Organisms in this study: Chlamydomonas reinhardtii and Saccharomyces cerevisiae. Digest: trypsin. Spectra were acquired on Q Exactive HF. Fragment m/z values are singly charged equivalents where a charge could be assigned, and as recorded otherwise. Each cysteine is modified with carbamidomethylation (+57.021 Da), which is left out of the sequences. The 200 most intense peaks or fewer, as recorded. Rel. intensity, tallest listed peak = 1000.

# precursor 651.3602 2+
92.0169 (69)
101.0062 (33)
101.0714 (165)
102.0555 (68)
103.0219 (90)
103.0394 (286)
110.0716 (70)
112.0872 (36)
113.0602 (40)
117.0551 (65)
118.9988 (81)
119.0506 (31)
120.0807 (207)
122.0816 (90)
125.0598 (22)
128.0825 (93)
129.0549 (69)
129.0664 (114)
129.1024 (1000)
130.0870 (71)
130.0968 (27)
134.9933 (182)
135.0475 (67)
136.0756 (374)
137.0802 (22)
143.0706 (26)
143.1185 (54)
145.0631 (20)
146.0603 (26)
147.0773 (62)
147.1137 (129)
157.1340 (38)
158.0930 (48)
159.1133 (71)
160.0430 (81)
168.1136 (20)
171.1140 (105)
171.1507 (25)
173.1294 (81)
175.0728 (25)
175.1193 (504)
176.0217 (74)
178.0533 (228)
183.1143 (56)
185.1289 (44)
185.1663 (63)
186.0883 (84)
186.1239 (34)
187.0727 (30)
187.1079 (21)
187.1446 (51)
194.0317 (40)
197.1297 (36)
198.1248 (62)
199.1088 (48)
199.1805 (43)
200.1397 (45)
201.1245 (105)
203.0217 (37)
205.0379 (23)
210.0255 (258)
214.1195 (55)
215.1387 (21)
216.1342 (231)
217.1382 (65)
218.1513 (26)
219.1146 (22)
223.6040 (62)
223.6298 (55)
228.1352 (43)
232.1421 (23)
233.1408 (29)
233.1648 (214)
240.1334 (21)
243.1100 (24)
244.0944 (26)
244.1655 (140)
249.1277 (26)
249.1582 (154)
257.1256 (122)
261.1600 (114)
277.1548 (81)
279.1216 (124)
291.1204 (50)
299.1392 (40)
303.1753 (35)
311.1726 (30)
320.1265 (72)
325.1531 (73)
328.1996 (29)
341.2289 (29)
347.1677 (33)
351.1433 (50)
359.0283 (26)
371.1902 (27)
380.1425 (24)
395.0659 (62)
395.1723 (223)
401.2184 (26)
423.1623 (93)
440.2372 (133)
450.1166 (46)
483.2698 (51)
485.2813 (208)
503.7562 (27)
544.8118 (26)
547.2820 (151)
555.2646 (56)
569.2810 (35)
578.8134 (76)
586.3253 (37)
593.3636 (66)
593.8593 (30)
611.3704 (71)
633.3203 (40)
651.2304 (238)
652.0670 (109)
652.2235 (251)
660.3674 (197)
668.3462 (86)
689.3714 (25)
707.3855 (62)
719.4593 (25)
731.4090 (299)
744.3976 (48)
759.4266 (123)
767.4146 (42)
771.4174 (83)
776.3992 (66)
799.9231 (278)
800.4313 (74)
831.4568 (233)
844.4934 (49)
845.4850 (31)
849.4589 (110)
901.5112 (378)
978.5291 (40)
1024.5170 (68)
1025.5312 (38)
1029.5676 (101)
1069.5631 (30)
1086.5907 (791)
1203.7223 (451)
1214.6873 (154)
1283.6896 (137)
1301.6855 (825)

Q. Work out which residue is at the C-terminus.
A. R (arginine).

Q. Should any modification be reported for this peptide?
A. Negative.

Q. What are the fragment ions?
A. 175.1193 y1, 347.1677 y3, 547.2820 y5, 660.3674 y6, 731.4090 y7, 844.4934 y8, 901.5112 y9, 1029.5676 y10, 1086.5907 y11, 1214.6873 y12, 216.1342 b2, 401.2184 b4, 158.0930 y1-17, 1069.5631 y11-17, 198.1248 b2-18, 199.1088 b2-17, 277.1548 b6-18(2+), 243.1100 GQG internal, 101.0714 Q immonium, 112.0872 R-17 immonium, 217.1382 b2 M+1

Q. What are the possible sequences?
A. SKGQGLALSLGDR
Posterior probability: 99%
Alternatives: nothing close

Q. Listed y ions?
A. y1, y3, y5, y6, y7, y8, y9, y10, y11 and y12.

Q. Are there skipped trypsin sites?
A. 1; cleavage was missed after K2.

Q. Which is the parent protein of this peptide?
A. Coatomer subunit beta (SEC26, P41810, Saccharomyces cerevisiae), residues 945 to 957.

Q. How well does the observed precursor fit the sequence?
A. Using the theoretical m/z of 651.3622, one obtains an error of -3.1 ppm.